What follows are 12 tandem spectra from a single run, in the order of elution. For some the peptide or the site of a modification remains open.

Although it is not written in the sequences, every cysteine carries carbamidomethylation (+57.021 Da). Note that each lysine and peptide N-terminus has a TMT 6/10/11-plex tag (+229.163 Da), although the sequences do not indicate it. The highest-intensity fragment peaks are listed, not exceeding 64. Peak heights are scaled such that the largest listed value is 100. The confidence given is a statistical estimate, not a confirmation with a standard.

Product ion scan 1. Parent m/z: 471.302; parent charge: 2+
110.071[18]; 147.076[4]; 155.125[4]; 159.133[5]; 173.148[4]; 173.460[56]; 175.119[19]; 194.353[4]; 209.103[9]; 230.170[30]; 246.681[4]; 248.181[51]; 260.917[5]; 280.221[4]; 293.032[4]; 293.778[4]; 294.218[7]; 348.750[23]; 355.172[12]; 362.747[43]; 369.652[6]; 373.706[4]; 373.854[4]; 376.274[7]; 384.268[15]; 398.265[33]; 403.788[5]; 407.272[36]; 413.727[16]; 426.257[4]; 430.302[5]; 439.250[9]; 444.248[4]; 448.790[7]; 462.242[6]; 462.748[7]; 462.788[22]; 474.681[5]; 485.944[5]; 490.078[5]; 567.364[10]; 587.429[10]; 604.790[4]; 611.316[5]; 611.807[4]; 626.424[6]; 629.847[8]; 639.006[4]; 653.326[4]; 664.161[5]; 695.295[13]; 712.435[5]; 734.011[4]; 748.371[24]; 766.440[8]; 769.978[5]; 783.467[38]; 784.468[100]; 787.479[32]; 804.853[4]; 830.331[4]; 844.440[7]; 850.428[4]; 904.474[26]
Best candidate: no confident match
Measured neutral mass: 940.589 Da

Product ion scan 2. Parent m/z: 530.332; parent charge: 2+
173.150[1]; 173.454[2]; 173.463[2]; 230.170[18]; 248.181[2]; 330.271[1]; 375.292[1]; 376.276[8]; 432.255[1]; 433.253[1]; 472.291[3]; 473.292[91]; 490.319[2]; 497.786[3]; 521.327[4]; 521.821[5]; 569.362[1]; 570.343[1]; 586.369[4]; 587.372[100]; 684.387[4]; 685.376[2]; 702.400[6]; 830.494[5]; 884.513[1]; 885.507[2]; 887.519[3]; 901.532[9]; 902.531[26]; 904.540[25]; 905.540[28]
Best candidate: no peptide assigned
Measured neutral mass: 1058.649 Da

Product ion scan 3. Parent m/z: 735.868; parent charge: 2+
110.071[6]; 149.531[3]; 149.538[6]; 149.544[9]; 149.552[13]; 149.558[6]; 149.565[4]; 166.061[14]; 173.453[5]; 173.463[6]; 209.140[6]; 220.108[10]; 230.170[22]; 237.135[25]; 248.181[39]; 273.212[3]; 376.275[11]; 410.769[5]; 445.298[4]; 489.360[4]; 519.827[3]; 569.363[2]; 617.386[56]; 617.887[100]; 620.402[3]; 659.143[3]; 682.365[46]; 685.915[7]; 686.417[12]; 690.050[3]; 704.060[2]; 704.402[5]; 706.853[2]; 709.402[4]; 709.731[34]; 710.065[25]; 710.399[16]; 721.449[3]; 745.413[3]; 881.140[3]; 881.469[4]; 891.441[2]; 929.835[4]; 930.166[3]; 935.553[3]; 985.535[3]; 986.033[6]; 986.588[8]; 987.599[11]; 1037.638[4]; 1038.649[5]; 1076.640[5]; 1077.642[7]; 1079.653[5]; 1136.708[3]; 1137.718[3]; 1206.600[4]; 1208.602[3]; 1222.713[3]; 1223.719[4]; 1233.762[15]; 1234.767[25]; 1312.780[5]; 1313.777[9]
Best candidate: no peptide assigned
Measured neutral mass: 1469.721 Da

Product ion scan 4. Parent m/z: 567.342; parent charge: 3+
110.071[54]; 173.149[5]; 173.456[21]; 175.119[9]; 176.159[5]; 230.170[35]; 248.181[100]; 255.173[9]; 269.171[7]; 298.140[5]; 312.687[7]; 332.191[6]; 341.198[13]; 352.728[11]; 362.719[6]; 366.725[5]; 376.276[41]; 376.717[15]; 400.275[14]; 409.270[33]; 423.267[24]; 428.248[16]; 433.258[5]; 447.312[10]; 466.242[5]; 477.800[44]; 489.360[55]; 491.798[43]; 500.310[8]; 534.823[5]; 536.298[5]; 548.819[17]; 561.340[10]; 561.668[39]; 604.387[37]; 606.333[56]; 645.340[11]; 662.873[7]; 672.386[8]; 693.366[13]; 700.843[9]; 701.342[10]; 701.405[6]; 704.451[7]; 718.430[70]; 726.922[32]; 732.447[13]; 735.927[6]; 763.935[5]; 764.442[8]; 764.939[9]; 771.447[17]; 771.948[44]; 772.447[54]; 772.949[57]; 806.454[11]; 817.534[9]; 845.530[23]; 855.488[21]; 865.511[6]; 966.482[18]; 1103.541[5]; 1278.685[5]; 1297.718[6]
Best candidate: unassigned
Measured neutral mass: 1699.004 Da

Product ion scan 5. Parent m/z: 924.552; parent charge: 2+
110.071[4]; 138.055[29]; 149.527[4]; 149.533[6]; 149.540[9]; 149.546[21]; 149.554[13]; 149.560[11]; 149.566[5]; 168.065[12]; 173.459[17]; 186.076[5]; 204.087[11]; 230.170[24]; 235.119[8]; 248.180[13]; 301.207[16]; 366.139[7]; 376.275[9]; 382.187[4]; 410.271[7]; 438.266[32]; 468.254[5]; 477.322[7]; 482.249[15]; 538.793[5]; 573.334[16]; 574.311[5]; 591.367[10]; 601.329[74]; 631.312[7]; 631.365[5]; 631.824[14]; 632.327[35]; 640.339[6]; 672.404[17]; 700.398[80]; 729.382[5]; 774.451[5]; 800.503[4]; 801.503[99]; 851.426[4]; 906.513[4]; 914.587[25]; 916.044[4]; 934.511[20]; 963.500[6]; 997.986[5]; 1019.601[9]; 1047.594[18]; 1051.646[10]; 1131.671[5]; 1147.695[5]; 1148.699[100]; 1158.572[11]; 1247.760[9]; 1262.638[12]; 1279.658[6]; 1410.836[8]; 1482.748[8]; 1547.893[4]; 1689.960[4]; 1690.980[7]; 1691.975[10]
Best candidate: AHYVPHLPINTK
Confidence in the match: high
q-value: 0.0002
Measured neutral mass: 1847.089 Da
What each peak is:
1148.70 → y8
801.50 → y5
700.40 → b4
601.33 → b3
438.27 → b2
914.59 → y6
230.17 → cleaved tag
934.51 → b6
1047.59 → b7
672.40 → a4
573.33 → a3
301.21 → b1
591.37 → y3
1051.65 → y7
1019.60 → a7
1247.76 → y9
376.28 → y1
235.12 → internal PH
1410.84 → y10
477.32 → y2
410.27 → a2
774.45 → y11^2
1131.67 → y8-NH3
110.07 → immonium H
1547.89 → y11
906.51 → a6
916.04 → prec-NH3^2

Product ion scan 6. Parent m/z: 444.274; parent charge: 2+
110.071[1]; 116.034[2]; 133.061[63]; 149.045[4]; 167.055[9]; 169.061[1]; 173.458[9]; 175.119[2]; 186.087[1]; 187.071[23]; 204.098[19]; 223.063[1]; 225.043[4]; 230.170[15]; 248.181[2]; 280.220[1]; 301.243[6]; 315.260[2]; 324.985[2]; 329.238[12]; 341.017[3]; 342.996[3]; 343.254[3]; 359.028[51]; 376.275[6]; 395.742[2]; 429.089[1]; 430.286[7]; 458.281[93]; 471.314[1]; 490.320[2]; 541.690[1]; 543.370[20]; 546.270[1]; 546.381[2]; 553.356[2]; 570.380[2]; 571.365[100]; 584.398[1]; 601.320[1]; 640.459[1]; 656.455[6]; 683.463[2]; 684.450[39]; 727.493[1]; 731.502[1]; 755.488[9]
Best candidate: unknown
Measured neutral mass: 886.533 Da

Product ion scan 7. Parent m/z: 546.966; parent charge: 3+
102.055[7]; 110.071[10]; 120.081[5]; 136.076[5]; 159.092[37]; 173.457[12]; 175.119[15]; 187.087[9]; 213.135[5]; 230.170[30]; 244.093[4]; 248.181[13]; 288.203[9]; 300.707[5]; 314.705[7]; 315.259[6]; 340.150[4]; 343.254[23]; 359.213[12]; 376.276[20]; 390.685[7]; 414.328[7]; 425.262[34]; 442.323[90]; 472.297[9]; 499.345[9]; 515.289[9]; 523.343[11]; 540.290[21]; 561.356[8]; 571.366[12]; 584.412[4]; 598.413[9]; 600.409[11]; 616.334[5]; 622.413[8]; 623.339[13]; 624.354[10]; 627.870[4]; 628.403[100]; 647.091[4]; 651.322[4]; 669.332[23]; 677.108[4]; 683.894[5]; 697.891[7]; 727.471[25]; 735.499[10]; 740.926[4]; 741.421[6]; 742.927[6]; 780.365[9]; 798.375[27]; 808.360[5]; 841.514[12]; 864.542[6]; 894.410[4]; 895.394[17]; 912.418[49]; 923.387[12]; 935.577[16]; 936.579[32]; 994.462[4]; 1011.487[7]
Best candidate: no peptide assigned
Measured neutral mass: 1637.876 Da

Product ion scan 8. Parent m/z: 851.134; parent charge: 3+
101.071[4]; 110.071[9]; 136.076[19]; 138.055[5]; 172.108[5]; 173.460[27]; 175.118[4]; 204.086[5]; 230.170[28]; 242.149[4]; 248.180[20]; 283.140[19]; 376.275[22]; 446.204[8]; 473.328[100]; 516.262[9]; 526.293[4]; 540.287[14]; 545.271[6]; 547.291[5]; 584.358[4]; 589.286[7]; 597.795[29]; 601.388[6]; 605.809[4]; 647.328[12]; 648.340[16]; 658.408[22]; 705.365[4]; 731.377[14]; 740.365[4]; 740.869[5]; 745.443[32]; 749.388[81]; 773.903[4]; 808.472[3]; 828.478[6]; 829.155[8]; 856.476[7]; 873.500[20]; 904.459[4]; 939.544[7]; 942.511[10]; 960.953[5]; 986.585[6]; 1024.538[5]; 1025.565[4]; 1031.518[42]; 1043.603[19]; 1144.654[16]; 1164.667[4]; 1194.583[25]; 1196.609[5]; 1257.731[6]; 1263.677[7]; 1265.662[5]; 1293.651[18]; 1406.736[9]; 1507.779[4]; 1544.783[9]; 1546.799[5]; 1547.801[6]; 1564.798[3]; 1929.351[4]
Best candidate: unidentified
Measured neutral mass: 2550.380 Da

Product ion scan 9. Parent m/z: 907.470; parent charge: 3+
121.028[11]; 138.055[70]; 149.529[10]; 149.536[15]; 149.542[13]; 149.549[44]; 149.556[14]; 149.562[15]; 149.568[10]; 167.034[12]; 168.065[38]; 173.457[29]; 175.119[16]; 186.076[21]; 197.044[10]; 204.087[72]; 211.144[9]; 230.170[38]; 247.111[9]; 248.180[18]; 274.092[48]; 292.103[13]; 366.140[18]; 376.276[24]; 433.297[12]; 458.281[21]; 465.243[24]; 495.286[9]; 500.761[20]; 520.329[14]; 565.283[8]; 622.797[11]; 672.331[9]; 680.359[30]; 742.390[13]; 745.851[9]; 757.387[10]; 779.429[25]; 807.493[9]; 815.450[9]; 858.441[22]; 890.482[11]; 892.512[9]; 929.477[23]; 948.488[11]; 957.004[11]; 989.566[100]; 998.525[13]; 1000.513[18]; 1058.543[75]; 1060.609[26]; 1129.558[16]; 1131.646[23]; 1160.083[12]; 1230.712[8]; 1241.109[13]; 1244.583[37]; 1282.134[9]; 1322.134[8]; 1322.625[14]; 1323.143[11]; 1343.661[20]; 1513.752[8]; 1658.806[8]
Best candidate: EVPSSEAAEDVM[+15.9949]VAAPLVCSGK
Confidence in the match: high
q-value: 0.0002
Measured neutral mass: 2719.388 Da
What each peak is:
989.57 → y7
230.17 → cleaved tag
1244.58 → b10
680.36 → y4
1060.61 → y8
779.43 → y5
376.28 → y1
1131.65 → y9
929.48 → b7
858.44 → b6
458.28 → b2
1343.66 → b11
1000.51 → b8
1129.56 → b9
520.33 → y3
433.30 → y2
495.29 → y7^2
892.51 → y6
1230.71 → y10

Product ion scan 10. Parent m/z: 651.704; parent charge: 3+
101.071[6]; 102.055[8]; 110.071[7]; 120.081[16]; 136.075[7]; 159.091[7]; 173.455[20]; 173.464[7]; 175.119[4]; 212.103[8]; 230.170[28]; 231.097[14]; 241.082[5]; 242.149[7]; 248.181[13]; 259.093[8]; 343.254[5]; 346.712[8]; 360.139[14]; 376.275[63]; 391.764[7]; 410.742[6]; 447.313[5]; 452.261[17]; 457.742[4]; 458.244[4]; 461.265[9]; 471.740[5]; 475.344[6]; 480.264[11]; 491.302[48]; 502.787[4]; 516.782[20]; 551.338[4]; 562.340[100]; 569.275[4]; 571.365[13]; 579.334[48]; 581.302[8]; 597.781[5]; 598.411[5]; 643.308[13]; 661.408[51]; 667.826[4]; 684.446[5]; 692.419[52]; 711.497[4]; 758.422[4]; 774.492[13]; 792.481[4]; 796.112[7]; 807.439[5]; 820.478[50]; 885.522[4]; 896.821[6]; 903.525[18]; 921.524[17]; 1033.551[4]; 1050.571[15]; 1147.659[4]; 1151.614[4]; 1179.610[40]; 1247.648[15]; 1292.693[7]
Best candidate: unknown
Measured neutral mass: 1952.090 Da

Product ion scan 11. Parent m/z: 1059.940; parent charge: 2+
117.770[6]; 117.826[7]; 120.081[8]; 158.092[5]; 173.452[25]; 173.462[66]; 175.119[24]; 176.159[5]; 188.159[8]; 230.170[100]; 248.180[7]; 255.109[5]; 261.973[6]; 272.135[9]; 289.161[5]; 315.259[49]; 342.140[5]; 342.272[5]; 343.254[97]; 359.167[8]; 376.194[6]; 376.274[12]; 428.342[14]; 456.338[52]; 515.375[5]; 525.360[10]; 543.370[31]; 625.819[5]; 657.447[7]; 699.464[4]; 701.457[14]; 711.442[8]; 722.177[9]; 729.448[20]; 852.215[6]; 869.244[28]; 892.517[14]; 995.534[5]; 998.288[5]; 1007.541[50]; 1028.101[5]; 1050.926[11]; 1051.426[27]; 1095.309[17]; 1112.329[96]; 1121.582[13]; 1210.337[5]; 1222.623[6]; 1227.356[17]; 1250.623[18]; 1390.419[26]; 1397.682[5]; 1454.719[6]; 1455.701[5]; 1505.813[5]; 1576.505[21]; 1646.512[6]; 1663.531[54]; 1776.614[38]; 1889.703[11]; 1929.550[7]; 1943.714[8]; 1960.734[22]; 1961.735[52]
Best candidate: no confident match
Measured neutral mass: 2117.865 Da

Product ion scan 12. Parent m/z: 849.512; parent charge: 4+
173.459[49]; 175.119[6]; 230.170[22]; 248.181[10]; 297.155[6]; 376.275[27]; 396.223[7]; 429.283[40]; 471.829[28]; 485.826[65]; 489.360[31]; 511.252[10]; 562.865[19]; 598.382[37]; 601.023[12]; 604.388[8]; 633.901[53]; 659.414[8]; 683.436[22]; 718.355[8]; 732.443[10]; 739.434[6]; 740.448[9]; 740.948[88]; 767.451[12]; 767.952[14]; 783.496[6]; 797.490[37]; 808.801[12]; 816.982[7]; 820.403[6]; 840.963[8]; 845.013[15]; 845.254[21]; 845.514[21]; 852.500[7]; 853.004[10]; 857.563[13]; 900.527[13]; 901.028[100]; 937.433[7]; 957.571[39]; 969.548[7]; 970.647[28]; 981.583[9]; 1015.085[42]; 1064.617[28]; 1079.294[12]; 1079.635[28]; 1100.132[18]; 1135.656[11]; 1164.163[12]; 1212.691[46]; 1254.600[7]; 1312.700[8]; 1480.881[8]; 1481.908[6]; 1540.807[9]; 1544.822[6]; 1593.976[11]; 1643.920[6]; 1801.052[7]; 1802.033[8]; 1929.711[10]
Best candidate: unknown
Measured neutral mass: 3394.019 Da

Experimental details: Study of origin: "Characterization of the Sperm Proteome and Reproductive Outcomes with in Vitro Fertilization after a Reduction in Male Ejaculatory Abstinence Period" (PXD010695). Source species: Homo sapiens. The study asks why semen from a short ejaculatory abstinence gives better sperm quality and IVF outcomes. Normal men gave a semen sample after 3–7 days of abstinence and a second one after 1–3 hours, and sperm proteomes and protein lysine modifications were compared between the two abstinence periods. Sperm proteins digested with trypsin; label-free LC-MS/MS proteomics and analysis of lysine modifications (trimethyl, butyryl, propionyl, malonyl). Digestion protease: trypsin. Acquired on Orbitrap Fusion with HCD.